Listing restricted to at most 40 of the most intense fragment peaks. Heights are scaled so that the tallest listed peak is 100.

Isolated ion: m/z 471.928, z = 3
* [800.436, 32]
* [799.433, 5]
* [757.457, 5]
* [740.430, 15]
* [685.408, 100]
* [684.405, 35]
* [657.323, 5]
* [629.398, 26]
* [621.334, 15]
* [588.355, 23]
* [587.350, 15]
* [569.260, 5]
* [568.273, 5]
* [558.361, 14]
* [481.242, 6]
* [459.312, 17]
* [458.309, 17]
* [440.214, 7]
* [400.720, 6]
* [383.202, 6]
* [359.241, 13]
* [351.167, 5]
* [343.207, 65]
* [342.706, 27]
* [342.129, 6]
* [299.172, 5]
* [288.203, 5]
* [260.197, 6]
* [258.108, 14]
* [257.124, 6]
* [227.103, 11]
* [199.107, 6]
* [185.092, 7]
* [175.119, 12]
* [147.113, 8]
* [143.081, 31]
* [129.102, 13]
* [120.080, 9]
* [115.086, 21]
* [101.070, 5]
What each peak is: y6 at 629.398; y7-NH3 at 740.430; y5 at 558.361; y1-H2O at 129.102; b2-H2O^2+ at 120.080; y1 at 147.113; b3-NH3^2+ at 185.092; b4-NH3 at 440.214; y2 at 260.197; y7 at 757.457; b5-H2O at 568.273; a1 at 101.070; b6 at 657.323; b5-NH3 at 569.260
Best match: QKEAEAQAANLLK (0.90)
Molecular formula: C60H104N18O21 | Matched intensity: 21% | Cleavages seen: 5 of 12 | Protein match: DEAD/DEAH box helicase domain-containing protein (TGME49_203220, S8F605) | Position in protein: 110-122 | Neutral mass: 1412.762 Da | Order taken from the database: Q1-A6, A9-L11
Probably mixed in: AADPEVALR, 2+, precursor 471.26. Ions: b2 at 143.081; y1 at 175.119; b3 at 258.108; y2 at 288.203; y3 at 359.241; y4 at 458.309; y5 at 587.350; y6 at 684.405; y7 at 799.433

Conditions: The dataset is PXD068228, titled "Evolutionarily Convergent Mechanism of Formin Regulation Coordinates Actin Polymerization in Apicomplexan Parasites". The biological source of the sample is Toxoplasma gondii ME49. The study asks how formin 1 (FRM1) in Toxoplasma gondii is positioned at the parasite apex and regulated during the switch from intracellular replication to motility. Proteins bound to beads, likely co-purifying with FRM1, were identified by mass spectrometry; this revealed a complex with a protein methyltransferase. Sample conditions: strain: ME49; extract: in-gel tryptic digest. The peptides result from digestion with trypsin. The mass spectrometer used for acquisition was Orbitrap Eclipse.